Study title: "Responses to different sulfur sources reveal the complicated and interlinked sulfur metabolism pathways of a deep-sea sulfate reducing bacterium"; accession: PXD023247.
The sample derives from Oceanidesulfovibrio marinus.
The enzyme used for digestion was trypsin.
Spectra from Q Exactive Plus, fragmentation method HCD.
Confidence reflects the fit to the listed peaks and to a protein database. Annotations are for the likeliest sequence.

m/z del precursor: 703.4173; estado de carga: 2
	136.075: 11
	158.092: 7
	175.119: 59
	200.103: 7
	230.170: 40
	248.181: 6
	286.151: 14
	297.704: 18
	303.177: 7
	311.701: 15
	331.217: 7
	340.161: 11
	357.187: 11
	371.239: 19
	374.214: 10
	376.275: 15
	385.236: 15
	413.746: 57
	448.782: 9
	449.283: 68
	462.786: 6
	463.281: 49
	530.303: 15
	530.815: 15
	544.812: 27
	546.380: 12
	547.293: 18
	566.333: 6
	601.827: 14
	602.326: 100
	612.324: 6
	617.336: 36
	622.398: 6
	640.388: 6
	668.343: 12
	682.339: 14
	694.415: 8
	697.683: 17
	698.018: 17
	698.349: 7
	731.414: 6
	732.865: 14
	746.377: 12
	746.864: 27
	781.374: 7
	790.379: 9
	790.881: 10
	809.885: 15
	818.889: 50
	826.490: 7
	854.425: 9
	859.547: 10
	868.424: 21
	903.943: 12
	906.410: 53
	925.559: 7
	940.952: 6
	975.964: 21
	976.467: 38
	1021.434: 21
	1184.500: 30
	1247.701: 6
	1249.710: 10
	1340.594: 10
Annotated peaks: 376.28 y1 +K[TMT6plex]; 546.38 y3 +GL; 859.55 y6 +LAE; 331.22 b1 +[TMT6plex]-T; 547.29 b3 +TD; 731.41 b5 +LA; 694.42 prec-H2O++; 230.17 tag ion
Possible sequences:
1) [TMT6plex]-TTDLAEGLK[TMT6plex], probability 50%
Neutral mass: 1404.820 Da